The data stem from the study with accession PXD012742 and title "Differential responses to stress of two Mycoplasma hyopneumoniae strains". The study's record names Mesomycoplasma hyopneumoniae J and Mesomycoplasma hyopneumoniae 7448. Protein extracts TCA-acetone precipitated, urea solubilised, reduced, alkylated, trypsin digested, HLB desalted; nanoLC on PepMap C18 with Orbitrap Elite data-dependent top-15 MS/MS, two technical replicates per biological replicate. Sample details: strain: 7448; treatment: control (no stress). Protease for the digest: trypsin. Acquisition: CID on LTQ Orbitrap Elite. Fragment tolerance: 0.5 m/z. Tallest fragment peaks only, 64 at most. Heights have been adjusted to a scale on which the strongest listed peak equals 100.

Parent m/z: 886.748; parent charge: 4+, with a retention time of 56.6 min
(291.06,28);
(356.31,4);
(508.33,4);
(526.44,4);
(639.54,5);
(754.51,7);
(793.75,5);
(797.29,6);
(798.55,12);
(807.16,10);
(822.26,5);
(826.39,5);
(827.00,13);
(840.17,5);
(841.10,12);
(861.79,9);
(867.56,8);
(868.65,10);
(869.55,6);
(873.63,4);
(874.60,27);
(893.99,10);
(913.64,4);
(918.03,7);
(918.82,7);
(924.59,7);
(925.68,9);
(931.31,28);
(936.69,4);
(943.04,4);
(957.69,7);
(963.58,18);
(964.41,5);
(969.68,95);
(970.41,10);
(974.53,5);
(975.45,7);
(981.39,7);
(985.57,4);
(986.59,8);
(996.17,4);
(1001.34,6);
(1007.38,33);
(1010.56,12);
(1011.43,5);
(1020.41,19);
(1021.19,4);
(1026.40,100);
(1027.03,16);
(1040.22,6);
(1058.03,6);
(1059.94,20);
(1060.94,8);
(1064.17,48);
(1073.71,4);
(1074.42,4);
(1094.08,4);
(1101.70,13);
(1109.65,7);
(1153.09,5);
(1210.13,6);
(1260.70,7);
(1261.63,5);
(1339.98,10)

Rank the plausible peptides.
EIILGIDLGTTNSVVAIIENQKPVVLENPNGKR
Certainty: 0.99

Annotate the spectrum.
b3 356.31
b5-H2O 508.33
b5 526.44
b6 639.54
b7 754.51
y22 3+ 807.16
y15 2+ 861.79
b8 867.56
y24 3+ 874.60
y16 2+ 918.03
b9 924.59
y27 3+ 969.68
y17 2+ 974.53
y28 3+ or b10-H2O 1007.38
y18 2+ 1010.56
y9 1026.40
y19 2+ 1059.94
y31 3+ 1101.70

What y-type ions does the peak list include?
y9, y15, y16, y17, y18, y19, y22, y24, y27 and y31.

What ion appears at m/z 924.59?
The annotation at m/z 924.59 is b9, which stands for the first 9 residues (EIILGIDLG), charge 1+.